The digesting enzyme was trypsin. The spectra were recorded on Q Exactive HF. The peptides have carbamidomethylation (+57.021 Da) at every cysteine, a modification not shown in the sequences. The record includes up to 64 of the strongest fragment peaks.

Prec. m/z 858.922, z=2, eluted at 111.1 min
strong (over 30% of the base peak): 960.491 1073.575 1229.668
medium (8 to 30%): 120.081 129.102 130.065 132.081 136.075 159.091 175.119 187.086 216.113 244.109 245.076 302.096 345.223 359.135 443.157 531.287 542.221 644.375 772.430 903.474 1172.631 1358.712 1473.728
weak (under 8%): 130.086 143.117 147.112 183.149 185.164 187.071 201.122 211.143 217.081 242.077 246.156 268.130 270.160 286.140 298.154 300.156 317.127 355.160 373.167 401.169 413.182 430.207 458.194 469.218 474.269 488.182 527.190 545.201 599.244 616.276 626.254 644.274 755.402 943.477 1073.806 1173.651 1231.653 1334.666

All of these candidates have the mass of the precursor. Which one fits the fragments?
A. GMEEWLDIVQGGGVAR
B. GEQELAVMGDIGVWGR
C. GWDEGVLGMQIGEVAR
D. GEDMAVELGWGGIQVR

Choice C (GWDEGVLGMQIGEVAR).

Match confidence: 99%
Peak annotations: W immonium 159.09, y1 175.12, internal-EG 187.07, a2 216.11, internal-DE-28 217.08, b2 244.11, internal-DE 245.08, y2 246.16, internal-EGV-18 268.13, internal-EGV 286.14, internal-IGE 300.16, internal-DEG 302.10, internal-GMQ 317.13, y3 345.22, b3 359.14, internal-DEGV 401.17, y4 474.27, b4 488.18, b5-18 527.19, y5 531.29, b5 545.20, a6 616.28, b6-18 626.25, b6 644.27, y6 644.38, y7-17 755.40, y7 772.43, y8 903.47, y9-17 943.48, y9 960.49, y10 1073.58, y11 1172.63, y12 1229.67, y13 1358.71, y14 1473.73